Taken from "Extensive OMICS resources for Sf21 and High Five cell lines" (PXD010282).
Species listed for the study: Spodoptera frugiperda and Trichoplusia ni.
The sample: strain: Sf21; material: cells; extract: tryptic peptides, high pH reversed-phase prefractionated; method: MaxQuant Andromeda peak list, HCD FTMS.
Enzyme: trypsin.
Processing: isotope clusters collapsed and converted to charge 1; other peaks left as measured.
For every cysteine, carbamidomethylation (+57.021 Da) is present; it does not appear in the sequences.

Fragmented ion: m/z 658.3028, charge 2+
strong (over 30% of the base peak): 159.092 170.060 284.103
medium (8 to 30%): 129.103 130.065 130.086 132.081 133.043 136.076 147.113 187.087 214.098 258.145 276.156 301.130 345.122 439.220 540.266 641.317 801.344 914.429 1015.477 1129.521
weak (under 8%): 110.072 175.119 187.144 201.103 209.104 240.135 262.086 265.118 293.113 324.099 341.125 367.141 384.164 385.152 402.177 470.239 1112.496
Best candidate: WNTLCTTYEK [99%]
Mods: only the fixed ones | Formula: C58H86N14O19S | Monoisotopic mass: 1314.5914 Da | Intensity explained: 70% | Bond coverage: 9 of 9 | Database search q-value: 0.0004 | Taxon: Spodoptera frugiperda | Stretches of unproven order: none
Peak assignments: 147.113 (y(1)) | 276.156 (y(2)) | 439.220 (y(3)) | 540.266 (y(4)) | 641.317 (y(5)) | 801.344 (y(6)) | 914.429 (y(7)) | 1015.477 (y(8)) | 1129.521 (y(9)) | 301.130 (b(2)) | 402.177 (b(3)) | 129.103 (y(1)-H2O) | 130.086 (y(1)-NH3) | 258.145 (y(2)-H2O) | 1112.496 (y(9)-NH3) | 284.103 (b(2)-NH3) | 384.164 (b(3)-H2O) | 385.152 (b(3)-NH3) | 262.086 (int CT) | 265.118 (int TY) | 293.113 (int YE) | 133.043 (imm(C(cam))) | 136.076 (imm(Y)) | 159.092 (imm(W))